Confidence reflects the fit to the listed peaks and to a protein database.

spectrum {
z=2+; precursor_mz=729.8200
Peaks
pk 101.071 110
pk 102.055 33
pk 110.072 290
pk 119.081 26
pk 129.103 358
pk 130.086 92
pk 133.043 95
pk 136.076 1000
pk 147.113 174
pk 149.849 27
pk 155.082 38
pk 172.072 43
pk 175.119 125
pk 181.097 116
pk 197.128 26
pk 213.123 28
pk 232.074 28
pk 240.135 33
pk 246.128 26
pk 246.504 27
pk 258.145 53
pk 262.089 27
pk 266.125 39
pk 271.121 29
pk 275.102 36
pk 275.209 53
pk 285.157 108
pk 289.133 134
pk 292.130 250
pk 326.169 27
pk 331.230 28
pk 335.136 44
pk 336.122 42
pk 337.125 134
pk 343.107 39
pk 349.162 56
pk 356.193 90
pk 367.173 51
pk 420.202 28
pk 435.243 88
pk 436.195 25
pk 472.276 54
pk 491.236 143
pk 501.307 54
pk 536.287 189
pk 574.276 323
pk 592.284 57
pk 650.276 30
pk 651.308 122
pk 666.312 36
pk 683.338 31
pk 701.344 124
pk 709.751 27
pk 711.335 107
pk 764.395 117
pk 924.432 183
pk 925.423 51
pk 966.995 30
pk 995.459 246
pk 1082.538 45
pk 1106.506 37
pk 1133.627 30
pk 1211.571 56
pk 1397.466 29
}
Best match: GDYQAC[+57.0215]IDTC[+57.0215]KK - confident, 99%
Modifications: carbamidomethylation on C6 and carbamidomethylation on C10 | Calculated monoisotopic mass: 1457.6279 Da | Mass error: -1.7 ppm | Backbone bonds with an ion: 9 of 11 | Source protein: Heat shock protein STI1 (NCU00714, Q7SET2) | Location: 299-310 | Stretches of unproven order: G1-Y3
Ions assigned: 101.071: imm. Q; 129.103: y1-H2O; 130.086: y1-NH3; 133.043: imm. C(cam); 136.076: imm. Y; 147.113: y1; 275.209: y2; 336.122: b3; 435.243: y3; 536.287: y4; 651.308: y5; 764.395: y6; 924.432: y7; 995.459: y8; 1106.506: y9-NH3

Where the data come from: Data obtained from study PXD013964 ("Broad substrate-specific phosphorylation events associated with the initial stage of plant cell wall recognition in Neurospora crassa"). Organism: Neurospora crassa. Sample details: strain: FGSC 2489; genotype: wild type; medium: Vogel's salts, pre-grown on 2% sucrose; treatment: D-xylose; dose: 2 mM; time: 2 minute. The sample was digested using trypsin. Analysis was carried out on Q Exactive.